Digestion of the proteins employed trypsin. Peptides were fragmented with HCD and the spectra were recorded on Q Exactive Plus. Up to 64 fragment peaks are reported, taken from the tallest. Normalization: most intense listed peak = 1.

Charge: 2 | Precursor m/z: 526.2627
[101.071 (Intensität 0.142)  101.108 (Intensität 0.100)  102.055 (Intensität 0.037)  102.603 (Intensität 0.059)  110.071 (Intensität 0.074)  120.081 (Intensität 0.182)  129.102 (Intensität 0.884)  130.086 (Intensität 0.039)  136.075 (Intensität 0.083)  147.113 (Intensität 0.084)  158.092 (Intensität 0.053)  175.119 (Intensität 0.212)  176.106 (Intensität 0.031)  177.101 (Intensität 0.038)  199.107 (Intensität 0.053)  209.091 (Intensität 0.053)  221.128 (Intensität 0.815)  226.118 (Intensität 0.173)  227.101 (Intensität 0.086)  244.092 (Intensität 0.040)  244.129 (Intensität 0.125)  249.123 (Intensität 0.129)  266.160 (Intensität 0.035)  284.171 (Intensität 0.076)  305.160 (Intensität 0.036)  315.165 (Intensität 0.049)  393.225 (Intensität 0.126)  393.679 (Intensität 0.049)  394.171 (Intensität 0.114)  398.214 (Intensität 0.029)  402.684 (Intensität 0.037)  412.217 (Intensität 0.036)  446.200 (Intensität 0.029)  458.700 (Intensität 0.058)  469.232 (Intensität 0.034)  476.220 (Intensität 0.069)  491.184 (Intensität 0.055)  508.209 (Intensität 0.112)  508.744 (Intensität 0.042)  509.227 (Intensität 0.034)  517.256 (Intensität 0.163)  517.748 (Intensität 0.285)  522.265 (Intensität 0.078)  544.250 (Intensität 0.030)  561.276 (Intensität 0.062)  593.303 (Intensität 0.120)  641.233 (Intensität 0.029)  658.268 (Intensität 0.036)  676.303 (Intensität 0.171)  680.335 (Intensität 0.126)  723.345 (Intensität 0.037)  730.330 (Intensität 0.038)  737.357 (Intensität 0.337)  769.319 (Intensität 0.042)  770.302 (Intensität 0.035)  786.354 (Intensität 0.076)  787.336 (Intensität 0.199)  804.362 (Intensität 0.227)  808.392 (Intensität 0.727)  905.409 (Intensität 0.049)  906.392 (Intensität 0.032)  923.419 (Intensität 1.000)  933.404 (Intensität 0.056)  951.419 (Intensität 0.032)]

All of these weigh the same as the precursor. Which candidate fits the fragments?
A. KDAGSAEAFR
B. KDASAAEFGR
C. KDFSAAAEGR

The peptide is KDAGSAEAFR (A). Matched b and y ions per candidate: 11 for A, 6 for B and 4 for C.

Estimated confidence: high
Interpreted peaks: 175.119: y(1), 393.225: y(3), 522.265: y(4), 593.303: y(5), 680.335: y(6), 737.357: y(7), 808.392: y(8), 923.419: y(9), 244.129: b(2), 315.165: b(3), 730.330: b(8), 158.092: y(1)-NH3, 305.160: y(2)-NH3, 905.409: y(9)-H2O, 906.392: y(9)-NH3, 226.118: b(2)-H2O, 227.101: b(2)-NH3, 101.108: a(1), 517.256: precursor-H2O++, 517.748: precursor-NH3++, 244.092: internal-DAG, 102.055: imm. E, 120.081: imm. F
Probable co-eluting peptide: TFQDYNHK, charge 2, m/z 526.74; its peaks: 147.113: y(1), 249.123: b(2), 284.171: y(2), 398.214: y(3), 561.276: y(4), 676.303: y(5), 804.362: y(6)